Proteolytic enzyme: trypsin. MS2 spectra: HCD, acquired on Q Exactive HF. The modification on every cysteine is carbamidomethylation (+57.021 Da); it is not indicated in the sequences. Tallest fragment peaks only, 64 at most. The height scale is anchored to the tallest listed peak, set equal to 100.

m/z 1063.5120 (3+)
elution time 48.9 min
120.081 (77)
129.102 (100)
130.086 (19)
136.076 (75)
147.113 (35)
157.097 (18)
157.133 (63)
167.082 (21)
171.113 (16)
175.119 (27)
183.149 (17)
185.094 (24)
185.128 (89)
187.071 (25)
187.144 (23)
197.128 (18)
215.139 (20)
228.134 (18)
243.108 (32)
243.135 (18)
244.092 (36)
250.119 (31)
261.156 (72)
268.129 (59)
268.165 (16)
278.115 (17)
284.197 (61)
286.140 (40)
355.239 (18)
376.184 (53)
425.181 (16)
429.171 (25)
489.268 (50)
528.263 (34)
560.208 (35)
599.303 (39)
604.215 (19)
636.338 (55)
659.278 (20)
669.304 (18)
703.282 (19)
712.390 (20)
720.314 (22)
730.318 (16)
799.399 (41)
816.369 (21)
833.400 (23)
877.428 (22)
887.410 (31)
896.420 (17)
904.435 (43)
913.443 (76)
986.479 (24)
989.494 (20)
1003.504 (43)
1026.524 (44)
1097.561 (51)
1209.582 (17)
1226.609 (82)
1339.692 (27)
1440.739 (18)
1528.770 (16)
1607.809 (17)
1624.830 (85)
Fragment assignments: 147.113 [y(1)], 261.156 [y(2)], 376.184 [y(3)], 489.268 [y(4)], 636.338 [y(5)], 799.399 [y(6)], 913.443 [y(7)], 1026.524 [y(8)], 1097.561 [y(9)], 185.128 [b(2)], 284.197 [b(3)], 833.400 [b(8)], 904.435 [b(9)], 1003.504 [b(10)], 129.102 [y(1)-H2O], 130.086 [y(1)-NH3], 896.420 [y(7)-NH3], 669.304 [b(7)-NH3], 816.369 [b(8)-NH3], 887.410 [b(9)-NH3], 986.479 [b(10)-NH3], 157.133 [a(2)], 157.097 [internal VG], 167.082 [internal PS-H2O], 171.113 [internal VA], 185.094 [internal PS], 187.071 [internal GE], 187.144 [internal TI-CO], 197.128 [internal TI-H2O], 215.139 [internal TI], 228.134 [internal IN], 243.108 [internal ANG], 244.092 [internal GEG], 250.119 [internal NY-CO], 268.129 [internal VGE-H2O], 278.115 [internal NY], 286.140 [internal VGE], 425.181 [internal NYF], 120.081 [imm F], 136.076 [imm Y]
Leading candidate: ALVANGCFAVGEGANM[Oxidation]PSTIDAINYFLDNK
Conf.: 90%
Chemical formula: C139H214N36O46S2
Calculated monoisotopic mass: 3187.4954 Da
Explained intensity: 71%
Residues the ladder does not order: A1-L2, A4-F8, G11-D21